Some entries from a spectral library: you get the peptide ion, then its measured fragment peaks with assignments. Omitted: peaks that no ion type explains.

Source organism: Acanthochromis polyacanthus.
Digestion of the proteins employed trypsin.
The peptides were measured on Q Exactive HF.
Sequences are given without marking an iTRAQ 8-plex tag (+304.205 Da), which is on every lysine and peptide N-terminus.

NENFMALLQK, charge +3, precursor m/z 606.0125
1) 101.071 = 113 <imm(Q)>
2) 102.055 = 126 <imm(E)>
3) 104.053 = 351 <imm(M)>
4) 305.210 = 382 <cleaved tag>
5) 451.315 = 999 <y1>
6) 548.294 = 320 <b2>
7) 562.347 = 333 <y2-NH3>
8) 579.374 = 221 <y2>
9) 662.333 = 359 <b3>
10) 692.457 = 187 <y3>
11) 781.410 = 96 <a4>
12) 809.408 = 528 <b4>
13) 940.438 = 249 <b5>
14) 1011.482 = 401 <b6>
15) 1124.566 = 83 <b7>
Chance of being right: 0.99

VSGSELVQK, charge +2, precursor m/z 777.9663
1) 305.210 = 737 <cleaved tag>
2) 376.287 = 144 <a1>
3) 404.279 = 956 <b1>
4) 451.316 = 999 <y1>
5) 473.294 = 93 <b2-H2O>
6) 491.315 = 127 <b2>
7) 562.352 = 169 <y2-NH3>
8) 579.375 = 190 <y2>
9) 764.410 = 303 <b5>
10) 877.489 = 336 <b6>
11) 948.563 = 95 <a7>
12) 976.561 = 249 <b7>
13) 1151.661 = 299 <y8>
Chance of being right: 0.99